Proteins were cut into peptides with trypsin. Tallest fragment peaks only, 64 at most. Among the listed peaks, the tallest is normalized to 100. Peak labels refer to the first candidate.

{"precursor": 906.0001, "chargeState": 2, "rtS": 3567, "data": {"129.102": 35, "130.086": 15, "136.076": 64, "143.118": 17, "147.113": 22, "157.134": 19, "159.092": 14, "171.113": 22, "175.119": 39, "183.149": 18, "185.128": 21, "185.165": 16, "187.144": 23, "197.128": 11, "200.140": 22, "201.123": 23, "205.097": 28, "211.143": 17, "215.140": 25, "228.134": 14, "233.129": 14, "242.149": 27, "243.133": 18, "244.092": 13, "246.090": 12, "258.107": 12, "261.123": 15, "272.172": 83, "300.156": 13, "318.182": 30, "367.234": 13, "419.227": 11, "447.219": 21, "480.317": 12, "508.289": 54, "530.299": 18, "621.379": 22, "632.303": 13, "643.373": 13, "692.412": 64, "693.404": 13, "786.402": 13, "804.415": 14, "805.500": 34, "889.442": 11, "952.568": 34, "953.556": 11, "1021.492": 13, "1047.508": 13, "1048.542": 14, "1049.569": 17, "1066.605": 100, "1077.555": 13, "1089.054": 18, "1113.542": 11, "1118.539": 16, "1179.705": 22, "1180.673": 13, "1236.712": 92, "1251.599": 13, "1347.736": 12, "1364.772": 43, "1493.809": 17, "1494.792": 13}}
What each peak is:
143.118 → GL-CO internal
157.134 → IA-CO internal
171.113 → GL internal
175.119 → y(1)
185.128 → IA internal
200.140 → IN-CO internal
201.123 → IS internal
205.097 → b(2)
215.140 → LE-CO internal
228.134 → IN internal
243.133 → LE internal
258.107 → EQ internal
300.156 → GLE internal
318.182 → b(3)
419.227 → a(4)
447.219 → b(4)
508.289 → y(4)
621.379 → y(5)
632.303 → b(6)
692.412 → y(6)
805.500 → y(7)
952.568 → y(8)
1049.569 → y(9)-NH3
1066.605 → y(9)
1179.705 → y(10)
1236.712 → y(11)
1347.736 → y(12)-NH3
1364.772 → y(12)
1493.809 → y(13)
Likeliest peptide: FGLEQGINFIAISFVR
Confidence: 0.99
Molecular formula: C86H131N21O22 | Matched intensity: 57% | Cleavages seen: 12 of 15 | Observed mass: 1809.986 Da | Stretches of unproven order: F1-G2, S13-V15